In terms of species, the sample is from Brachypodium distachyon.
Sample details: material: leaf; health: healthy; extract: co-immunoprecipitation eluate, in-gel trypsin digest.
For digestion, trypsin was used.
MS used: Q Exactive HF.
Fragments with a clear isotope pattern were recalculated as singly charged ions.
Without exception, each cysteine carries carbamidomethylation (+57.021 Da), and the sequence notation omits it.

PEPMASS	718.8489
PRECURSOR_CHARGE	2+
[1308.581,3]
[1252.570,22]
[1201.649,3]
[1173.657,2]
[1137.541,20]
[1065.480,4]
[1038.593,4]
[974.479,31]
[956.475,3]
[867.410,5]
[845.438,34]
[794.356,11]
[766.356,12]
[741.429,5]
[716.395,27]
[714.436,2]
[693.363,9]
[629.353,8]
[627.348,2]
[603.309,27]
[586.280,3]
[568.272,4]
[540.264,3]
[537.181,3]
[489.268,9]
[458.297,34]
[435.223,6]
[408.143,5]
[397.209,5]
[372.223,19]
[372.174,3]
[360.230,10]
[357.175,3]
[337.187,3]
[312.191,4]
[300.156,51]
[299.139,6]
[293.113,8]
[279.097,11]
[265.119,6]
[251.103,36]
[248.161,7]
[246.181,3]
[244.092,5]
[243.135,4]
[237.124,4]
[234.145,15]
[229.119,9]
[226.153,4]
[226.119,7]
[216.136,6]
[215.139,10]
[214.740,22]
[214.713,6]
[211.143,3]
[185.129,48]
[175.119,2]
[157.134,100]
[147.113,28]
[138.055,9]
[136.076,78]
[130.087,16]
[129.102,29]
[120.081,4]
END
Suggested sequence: ALDYEELNENVK, firm, 99%
Formula: C62H97N15O24
Monoisotopic mass: 1435.6831 Da
Backbone bonds with an ion: 9 of 11
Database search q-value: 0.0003
Organism: Brachypodium distachyon
Neutral mass: 1435.683 Da
Residues the ladder does not order: A1-L2, E9-N10
Fragment assignments: 129.102 y1-18 | 130.087 y1-17 | 136.076 immonium Y | 147.113 y1 | 157.134 a2 | 185.129 b2 | 215.139 internal-EL-28 | 229.119 internal-LD | 243.135 internal-EL | 244.092 internal-NE | 246.181 y2 | 251.103 internal-DY-28 | 265.119 internal-YE-28 | 279.097 internal-DY | 293.113 internal-YE | 300.156 b3 | 357.175 internal-ELN | 372.174 internal-EEL | 408.143 internal-DYE | 489.268 y4 | 537.181 internal-DYEE | 586.280 y5-17 | 603.309 y5 | 716.395 y6 | 845.438 y7 | 956.475 y8-18 | 974.479 y8 | 1137.541 y9 | 1252.570 y10